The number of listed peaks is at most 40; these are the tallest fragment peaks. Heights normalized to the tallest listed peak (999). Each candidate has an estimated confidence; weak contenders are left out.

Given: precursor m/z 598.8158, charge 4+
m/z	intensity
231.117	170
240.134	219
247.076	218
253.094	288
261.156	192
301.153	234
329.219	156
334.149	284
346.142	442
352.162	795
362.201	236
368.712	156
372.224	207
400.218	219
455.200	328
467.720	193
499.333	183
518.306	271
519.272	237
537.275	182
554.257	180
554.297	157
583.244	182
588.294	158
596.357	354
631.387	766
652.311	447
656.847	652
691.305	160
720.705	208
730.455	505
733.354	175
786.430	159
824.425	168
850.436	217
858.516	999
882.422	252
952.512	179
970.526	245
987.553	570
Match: VMDVHDGKVVSTHEQVLRTKN
How sure: 0.99
Other candidates: none
Elemental formula: C101H170N32O33S; Theoretical neutral mass: 2391.2329 Da; Precursor error: +0.5 ppm; Share of listed intensity explained: 60%; Cleavages seen: 11 of 20; From protein: Keratin, type I cytoskeletal 14 (KRT14, P02533); Observed mass: 2391.234 Da
Fragment ions: b2 (231.117) | int. MD (247.076) | int. HD (253.094) | y2 (261.156) | b3 (346.142) | int. DVH (352.162) | y3 (362.201) | int. DGKV (400.218) | int. LRTK (499.333) | y4 (518.306) | y9-NH3++ (554.297) | y5 (631.387) | y11++ (656.847) | y6 (730.455) | y7 (858.516) | b8 (882.422) | y8-NH3 (970.526) | y8 (987.553)

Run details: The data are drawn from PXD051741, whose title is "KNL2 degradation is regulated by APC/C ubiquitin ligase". Source species: Arabidopsis thaliana. The sample: extract: IgG bead affinity purification, in-gel tryptic digest. Protease used: trypsin. Note that the instrument was maXis.